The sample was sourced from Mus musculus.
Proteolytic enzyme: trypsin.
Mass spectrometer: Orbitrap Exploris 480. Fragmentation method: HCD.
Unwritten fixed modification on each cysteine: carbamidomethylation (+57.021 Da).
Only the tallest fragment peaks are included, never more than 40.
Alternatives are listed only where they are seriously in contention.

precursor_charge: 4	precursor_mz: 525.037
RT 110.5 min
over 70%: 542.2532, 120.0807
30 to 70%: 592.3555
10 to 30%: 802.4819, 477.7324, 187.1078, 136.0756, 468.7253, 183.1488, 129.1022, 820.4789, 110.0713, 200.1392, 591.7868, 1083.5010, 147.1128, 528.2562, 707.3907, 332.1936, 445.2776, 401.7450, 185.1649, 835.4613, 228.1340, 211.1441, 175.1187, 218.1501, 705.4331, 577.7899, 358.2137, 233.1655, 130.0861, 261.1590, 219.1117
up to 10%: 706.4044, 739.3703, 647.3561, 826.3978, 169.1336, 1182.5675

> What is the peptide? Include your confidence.
* FAVHHFSQEVLPIFLNAK - almost certain

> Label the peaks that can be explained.
110.0713  immonium H
120.0807  immonium F
129.1022  y1-H2O
130.0861  y1-NH3
147.1128  y1
183.1488  internal-LP-CO
200.1392  y2-H2O
211.1441  internal-LP
218.1501  y2
219.1117  b2
228.1340  internal-LN
233.1655  internal-IF-CO
261.1590  internal-IF
332.1936  y3
358.2137  internal-PIF
401.7450  y7²⁺
445.2776  y4
468.7253  b8-H2O²⁺
477.7324  b8²⁺
542.2532  b9²⁺
591.7868  b10²⁺
705.4331  y6
739.3703  b6
802.4819  y7
826.3978  b7
1083.5010  b9
1182.5675  b10

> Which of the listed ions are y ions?
y1, y2, y3, y4, y6 and y7.